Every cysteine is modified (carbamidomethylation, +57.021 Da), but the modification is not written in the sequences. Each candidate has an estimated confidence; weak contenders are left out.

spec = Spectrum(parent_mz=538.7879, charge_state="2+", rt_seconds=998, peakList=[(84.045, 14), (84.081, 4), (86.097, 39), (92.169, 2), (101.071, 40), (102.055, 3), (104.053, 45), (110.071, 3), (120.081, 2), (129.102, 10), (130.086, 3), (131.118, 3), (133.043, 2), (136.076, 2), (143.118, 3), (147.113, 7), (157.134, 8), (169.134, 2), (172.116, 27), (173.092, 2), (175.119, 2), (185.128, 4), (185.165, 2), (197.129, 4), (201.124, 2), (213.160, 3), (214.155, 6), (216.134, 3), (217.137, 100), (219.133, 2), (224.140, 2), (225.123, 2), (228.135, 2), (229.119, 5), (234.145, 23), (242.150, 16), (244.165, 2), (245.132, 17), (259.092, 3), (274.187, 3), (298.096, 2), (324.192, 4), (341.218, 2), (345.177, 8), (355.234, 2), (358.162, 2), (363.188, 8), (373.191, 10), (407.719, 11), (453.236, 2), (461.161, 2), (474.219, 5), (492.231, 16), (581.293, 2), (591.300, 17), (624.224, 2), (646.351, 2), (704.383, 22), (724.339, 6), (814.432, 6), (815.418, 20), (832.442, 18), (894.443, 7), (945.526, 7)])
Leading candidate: MLQLVEESK
Probability correct: 99%
Alternative assignments: none
Monoisotopic mass: 1075.5583 Da | Cleavages seen: 8 of 8 | Protein match: Synaptosomal-associated protein 25 (Snap25, P60879) | Location: 32-40 | Neutral mass: 1075.561 Da
Peak labels: a2 = 217.137, M immonium = 104.053, Q immonium = 101.071, L/I immonium = 86.097, y2 = 234.145, y6 = 704.383, y7-NH3 = 815.418, y7 = 832.442, y5 = 591.300, b2 = 245.132, LQ internal = 242.150, y4 = 492.231, E-H2O immonium = 84.045, y7-H2O++ = 407.719, b3 = 373.191, y1-H2O = 129.102, y3-H2O = 345.177, y3 = 363.188, y1 = 147.113, y8 = 945.526, y7-H2O = 814.432, LQ-CO internal = 214.155, y4-H2O = 474.219, VE internal = 229.119, K-NH3 immonium = 84.081, E immonium = 102.055, y1-NH3 = 130.086, EE internal = 259.092, y2-H2O = 216.134, LV internal = 213.160, QLV internal = 341.218, VE-CO internal = 201.124, LV-CO internal = 185.165, LQL internal = 355.234, VEE internal = 358.162

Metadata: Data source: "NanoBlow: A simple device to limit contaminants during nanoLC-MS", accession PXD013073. The sample originates from Mus musculus. The study tests a simple gas-curtain device (NanoBlow) that keeps contaminant ions out of the mass spectrometer inlet during nanoLC-MS. A mouse brain tryptic digest was injected repeatedly at two peptide loads to follow contaminant build-up and peptide identifications over many injections. Conditions of this sample: material: brain tryptic digest; dose: 500 ng peptide injected. Cleavage enzyme: trypsin. Instrument: Q Exactive (fragmentation by HCD).